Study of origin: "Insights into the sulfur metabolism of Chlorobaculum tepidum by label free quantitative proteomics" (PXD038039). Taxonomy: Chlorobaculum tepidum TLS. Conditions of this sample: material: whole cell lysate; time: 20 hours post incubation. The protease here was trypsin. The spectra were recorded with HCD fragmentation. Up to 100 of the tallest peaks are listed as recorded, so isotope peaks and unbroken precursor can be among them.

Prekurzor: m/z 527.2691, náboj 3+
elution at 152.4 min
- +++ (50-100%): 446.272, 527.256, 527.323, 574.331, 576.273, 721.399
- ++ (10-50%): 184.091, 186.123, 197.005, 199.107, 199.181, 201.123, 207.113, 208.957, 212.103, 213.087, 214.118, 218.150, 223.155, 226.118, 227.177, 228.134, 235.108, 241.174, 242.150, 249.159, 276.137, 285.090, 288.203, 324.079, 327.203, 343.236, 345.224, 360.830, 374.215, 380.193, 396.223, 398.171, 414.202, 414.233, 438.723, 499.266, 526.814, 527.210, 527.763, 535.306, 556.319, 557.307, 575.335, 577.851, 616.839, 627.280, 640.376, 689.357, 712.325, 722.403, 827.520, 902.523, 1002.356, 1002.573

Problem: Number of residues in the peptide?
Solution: It has 13 residues.

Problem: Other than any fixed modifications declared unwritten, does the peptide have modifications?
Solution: No, there is none to report.

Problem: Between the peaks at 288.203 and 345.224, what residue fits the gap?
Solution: The gap is 57.021, which matches glycine (G), residue mass 57.021.

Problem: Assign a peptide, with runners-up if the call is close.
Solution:
* YAYLNSFFQTGLR: confident

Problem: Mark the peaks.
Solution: a2 at 207.11, b2 at 235.11, y2 at 288.20, y3 at 345.22, b3 at 398.17, y4 at 446.27, y5-H2O at 556.32, y5-NH3 at 557.31, y5 at 574.33, y5 M+1 at 575.34, b6 at 712.33, y6 at 721.40, y6 M+1 at 722.40

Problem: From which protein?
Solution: Magnesium-transporting ATPase, P-type 1 (mgt, Q8KEQ5), residues 384 to 396.

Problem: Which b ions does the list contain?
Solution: b2, b3 and b6.

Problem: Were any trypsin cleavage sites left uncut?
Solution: Zero missed sites.